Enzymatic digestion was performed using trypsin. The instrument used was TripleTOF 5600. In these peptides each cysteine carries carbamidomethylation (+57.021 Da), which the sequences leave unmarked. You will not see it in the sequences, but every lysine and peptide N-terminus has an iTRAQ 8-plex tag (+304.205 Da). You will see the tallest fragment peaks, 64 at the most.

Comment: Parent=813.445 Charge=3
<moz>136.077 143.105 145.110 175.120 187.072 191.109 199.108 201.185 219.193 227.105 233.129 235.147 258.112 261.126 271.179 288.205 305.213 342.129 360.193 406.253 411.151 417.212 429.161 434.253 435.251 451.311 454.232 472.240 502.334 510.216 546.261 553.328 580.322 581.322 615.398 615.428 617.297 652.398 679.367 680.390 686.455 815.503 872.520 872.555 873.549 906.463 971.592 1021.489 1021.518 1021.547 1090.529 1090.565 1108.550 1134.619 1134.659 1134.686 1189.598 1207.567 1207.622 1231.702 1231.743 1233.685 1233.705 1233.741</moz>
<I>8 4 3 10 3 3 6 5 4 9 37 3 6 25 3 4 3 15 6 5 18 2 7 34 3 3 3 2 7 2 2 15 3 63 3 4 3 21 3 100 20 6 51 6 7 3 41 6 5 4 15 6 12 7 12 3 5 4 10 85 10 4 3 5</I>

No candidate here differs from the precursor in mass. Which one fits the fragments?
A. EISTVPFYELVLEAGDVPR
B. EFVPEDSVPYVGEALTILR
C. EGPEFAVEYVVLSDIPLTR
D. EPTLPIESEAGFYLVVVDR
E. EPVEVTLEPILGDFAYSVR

Candidate B.

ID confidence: 99%
Identified fragments: 175.120 (y1) | 288.205 (y2) | 502.334 (y4) | 615.428 (y5) | 686.455 (y6) | 815.503 (y7) | 872.520 (y8) | 971.592 (y9) | 1134.659 (y10) | 1231.702 (y11) | 434.253 (b1) | 581.322 (b2) | 680.390 (b3) | 1021.518 (b6) | 1108.550 (b7) | 1207.622 (b8) | 271.179 (y2-NH3) | 1090.529 (b7-H2O) | 1189.598 (b8-H2O) | 406.253 (a1) | 553.328 (a2) | 652.398 (a3) | 187.072 (int(GE)) | 199.108 (int(PE-CO)) | 227.105 (int(PE)) | 233.129 (int(PY-CO)) | 261.126 (int(PY)) | 342.129 (int(PED)) | 360.193 (int(VPY)) | 417.212 (int(PYVG)) | 429.161 (int(PEDS)) | 546.261 (int(PYVGE)) | 617.297 (int(PYVGEA)) | 136.077 (immonium Y) | 305.213 (intact tag)